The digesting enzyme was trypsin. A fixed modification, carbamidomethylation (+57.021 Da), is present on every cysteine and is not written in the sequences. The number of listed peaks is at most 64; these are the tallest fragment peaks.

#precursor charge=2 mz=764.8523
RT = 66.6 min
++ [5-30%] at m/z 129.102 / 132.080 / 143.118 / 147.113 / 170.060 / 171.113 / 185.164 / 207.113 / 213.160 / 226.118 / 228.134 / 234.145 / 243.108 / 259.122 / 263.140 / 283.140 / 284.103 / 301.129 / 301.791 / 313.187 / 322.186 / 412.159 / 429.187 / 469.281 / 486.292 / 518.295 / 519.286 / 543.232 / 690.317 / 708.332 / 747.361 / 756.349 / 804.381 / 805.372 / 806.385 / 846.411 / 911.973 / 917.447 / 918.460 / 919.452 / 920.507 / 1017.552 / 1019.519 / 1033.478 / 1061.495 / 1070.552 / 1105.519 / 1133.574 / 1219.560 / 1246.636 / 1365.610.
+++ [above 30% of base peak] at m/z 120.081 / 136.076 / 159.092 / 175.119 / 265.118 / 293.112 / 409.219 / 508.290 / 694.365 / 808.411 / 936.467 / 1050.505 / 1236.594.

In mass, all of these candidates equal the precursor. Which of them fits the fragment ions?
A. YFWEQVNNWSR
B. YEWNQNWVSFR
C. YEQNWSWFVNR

The peptide is YEWNQNWVSFR (B). Matched b and y ions per candidate: 2 for A, 10 for B and 5 for C.

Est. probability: 0.99
Interpreted peaks: 136.076 is immonium Y, 159.092 is immonium W, 1050.505 is y8, 409.219 is y3, 1236.594 is y9, 808.411 is y6, 265.118 is a2, 936.467 is y7, 508.290 is y4, 293.112 is b2, 694.365 is y5, 120.081 is immonium F, 175.119 is y1, 919.452 is y7-NH3, 918.460 is y7-H2O, 1033.478 is y8-NH3, 322.186 is y2, 301.129 is int WN, 1219.560 is y9-NH3, 243.108 is int NQ, 429.187 is int WNQ, 543.232 is int WNQN